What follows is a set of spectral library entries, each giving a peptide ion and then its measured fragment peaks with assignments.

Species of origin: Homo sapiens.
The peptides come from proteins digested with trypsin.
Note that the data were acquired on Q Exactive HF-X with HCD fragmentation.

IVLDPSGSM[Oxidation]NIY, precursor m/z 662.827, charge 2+
120.081=5
129.102=4
136.076=18 = imm. Y
165.055=15
173.128=4
182.081=28 = y1
183.113=5
185.091=3 = internal-PS
185.165=88 = a2
187.107=5
200.139=8
213.159=100 = b2
213.714=11
262.085=5 = internal-M[Oxidation]N
295.165=4 = y2
302.422=11
326.245=8 = b3
328.185=6 = internal-VLD
382.254=4
387.190=7
414.225=6
441.270=19 = b4
449.718=5
450.225=4
476.185=4
493.213=4
504.721=4
573.195=5
590.222=34 = internal-PSGSM[Oxidation]N
639.304=4
658.281=5
675.313=13
703.306=14
704.289=6
705.249=10
751.393=8 = b8-H2O
769.412=9 = b8
801.310=6
803.354=5
818.337=16
831.340=4
884.381=9 = y8
886.393=8
916.441=15 = b9
931.420=8
985.446=5
1028.503=4
1030.490=21 = b10
1031.470=7
1078.275=4
Probability correct: 0.99

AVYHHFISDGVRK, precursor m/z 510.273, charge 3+
100.978=6
102.055=7
110.071=29 = imm. H
115.020=7
120.081=42 = imm. F
129.066=17
129.102=26 = y1-H2O
130.065=10
130.087=11 = y1-NH3
132.081=14
136.076=36 = imm. Y
141.066=9
143.118=100 = a2
147.112=18 = y1
158.092=7
159.091=11
165.758=6
169.060=17
170.060=10
171.112=20 = b2
175.119=9
183.317=6
186.087=26
187.086=15
201.124=7 = internal-IS
212.103=9
215.287=9
260.138=24
269.220=6
273.137=7
274.949=6
275.122=11 = internal-HH
280.090=6
284.103=9
288.135=10
289.187=9
301.128=44 = internal-YH
302.427=10
322.149=7
331.208=9
335.674=8
364.188=13
378.182=10 = b6 2+
417.681=22
420.180=8
420.726=11
435.869=10
438.190=19 = internal-YHH
446.789=7
447.222=15
453.569=19 = y11 3+
459.304=45 = y4
465.748=12
516.275=8
529.787=37 = y9 2+
532.309=9
533.266=11
559.766=14
560.252=22
568.763=15
574.333=9 = y5
580.298=8 = a5
598.314=18 = y10 2+
608.297=31 = b5
636.370=24
661.361=61 = y6
662.835=8
671.339=10 = y11-NH3 2+
679.850=29 = y11 2+
755.359=26 = b6
764.433=8
770.354=18
774.445=28 = y7
824.412=6
835.477=12
876.407=20
921.514=35 = y8
1058.584=33 = y9
Probability correct: 0.99